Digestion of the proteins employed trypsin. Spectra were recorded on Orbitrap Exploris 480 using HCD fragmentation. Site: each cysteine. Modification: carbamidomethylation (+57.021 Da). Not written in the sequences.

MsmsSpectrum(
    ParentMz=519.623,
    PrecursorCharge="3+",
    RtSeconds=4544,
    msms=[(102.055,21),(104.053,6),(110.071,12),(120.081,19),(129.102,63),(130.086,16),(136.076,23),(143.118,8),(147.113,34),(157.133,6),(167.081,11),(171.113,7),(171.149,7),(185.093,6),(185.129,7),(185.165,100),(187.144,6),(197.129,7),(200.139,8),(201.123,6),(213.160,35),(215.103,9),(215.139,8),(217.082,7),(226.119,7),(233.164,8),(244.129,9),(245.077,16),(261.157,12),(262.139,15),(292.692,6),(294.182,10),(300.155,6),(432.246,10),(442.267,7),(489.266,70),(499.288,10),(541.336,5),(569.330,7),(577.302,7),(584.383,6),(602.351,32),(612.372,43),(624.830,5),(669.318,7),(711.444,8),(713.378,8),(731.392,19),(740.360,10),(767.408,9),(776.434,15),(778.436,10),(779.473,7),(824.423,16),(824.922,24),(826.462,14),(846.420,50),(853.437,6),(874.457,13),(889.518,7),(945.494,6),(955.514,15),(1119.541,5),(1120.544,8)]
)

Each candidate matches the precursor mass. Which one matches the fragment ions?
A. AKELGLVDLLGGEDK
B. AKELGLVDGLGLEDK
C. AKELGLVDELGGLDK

C, which is AKELGLVDELGGLDK. How many b and y ions match? 11 for A, 11 for B and 15 for C.

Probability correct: 90%
Could also be: AKELGLVDELGGIDK (confidence 10%)
Ion assignments for the leading candidate:
y1: 147.11
y2: 262.14
y4: 432.25
y5: 489.27
y6: 602.35
y7: 731.39
y8: 846.42
y9: 945.49
b2: 200.14
b4: 442.27
b5: 499.29
b6: 612.37
b7: 711.44
b8: 826.46
b9: 955.51
y1-H2O: 129.10
y1-NH3: 130.09
y2-H2O: 244.13
y7-H2O: 713.38
internal ELG: 300.16
imm(E): 102.06
Another precursor seems to contribute: LVLVDSVVKHELASSAYNK, 4+, precursor 518.79. Ions: b2 213.16, y2 261.16, y6 669.32, y7 740.36, y8 853.44, y10 1119.54